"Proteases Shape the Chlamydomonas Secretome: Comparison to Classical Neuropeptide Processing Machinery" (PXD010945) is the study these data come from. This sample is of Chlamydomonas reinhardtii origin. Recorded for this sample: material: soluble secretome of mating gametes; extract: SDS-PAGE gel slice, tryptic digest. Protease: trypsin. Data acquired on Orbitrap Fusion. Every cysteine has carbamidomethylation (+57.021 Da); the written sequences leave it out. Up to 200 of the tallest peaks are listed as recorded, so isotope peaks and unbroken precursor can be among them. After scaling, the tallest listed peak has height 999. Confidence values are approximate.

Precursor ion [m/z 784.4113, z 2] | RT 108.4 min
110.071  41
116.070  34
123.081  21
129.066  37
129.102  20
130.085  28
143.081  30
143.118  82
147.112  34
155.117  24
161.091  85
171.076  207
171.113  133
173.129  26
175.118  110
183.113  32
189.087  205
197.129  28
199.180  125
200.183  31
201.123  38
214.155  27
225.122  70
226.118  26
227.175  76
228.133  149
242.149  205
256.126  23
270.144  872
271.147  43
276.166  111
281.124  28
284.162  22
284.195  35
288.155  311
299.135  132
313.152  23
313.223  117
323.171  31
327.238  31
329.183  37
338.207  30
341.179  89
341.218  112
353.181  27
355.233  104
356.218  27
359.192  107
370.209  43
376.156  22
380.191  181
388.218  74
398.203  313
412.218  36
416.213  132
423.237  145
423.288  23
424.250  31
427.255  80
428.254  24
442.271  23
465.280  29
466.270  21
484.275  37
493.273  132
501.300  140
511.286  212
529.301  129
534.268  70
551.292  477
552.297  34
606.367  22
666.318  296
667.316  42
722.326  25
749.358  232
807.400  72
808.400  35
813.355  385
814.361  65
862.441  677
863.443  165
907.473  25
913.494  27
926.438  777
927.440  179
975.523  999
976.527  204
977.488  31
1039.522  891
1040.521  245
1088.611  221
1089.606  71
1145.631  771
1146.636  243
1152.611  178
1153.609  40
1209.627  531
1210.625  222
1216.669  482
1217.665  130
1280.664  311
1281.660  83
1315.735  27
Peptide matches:
1. STVAGIILM(+15.99)DQFTR, 99%
Modifications: oxidation on M9
Calculated monoisotopic mass: 1566.8076 Da
Precursor error: +0.3 ppm
Bond coverage: 12 of 13
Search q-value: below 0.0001
From protein: DUF924 domain-containing protein (CHLRE_07g329650v5, A0A2K3DJU8)
Residues: 75-88
Species: Chlamydomonas reinhardtii
Neutral mass: 1566.808 Da
Residues the ladder does not order: S1-T2
Labelled peaks: internal AG 129.066 | internal VA-CO 143.118 | a(2) 161.091 | b(2)-H2O 171.076 | internal VA 171.113 | internal TV-CO 173.129 | y(1) 175.118 | internal TV-H2O 183.113 | b(2) 189.087 | internal II-CO 199.180 | internal II-CO+i 200.183 | internal TV 201.123 | internal II 227.175 | internal VAG 228.133 | internal AGI 242.149 | b(3)-H2O 270.144 | b(3)-H2O+i 271.147 | y(2) 276.166 | internal GII 284.195 | b(3) 288.155 | internal TVAG 329.183 | b(4)-H2O 341.179 | internal VAGI 341.218 | internal AGII 355.233 | b(4) 359.192 | internal LM(+15.99)D 376.156 | a(5) 388.218 | b(5)-H2O 398.203 | b(5) 416.213 | y(3) 423.237 | a(6) 501.300 | b(6)-H2O 511.286 | b(6) 529.301 | y(4)-NH3 534.268 | y(4) 551.292 | y(4)+i 552.297 | y(5) 666.318 | y(5)+i 667.316 | y(6)-CH4SO 749.358 | y(6) 813.355 | y(6)+i 814.361 | y(7)-CH4SO 862.441 | y(7)-CH4SO+i 863.443 | y(7) 926.438 | y(7)+i 927.440 | y(8)-CH4SO 975.523 | y(8)-CH4SO+i 976.527 | y(8) 1039.522 | y(8)+i 1040.521 | y(9)-CH4SO 1088.611 | y(9)-CH4SO+i 1089.606 | y(10)-CH4SO 1145.631 | y(10)-CH4SO+i 1146.636 | y(9) 1152.611 | y(9)+i 1153.609 | y(10) 1209.627 | y(10)+i 1210.625 | y(11)-CH4SO 1216.669 | y(11)-CH4SO+i 1217.665 | y(11) 1280.664 | y(11)+i 1281.660 | y(12)-CH4SO 1315.735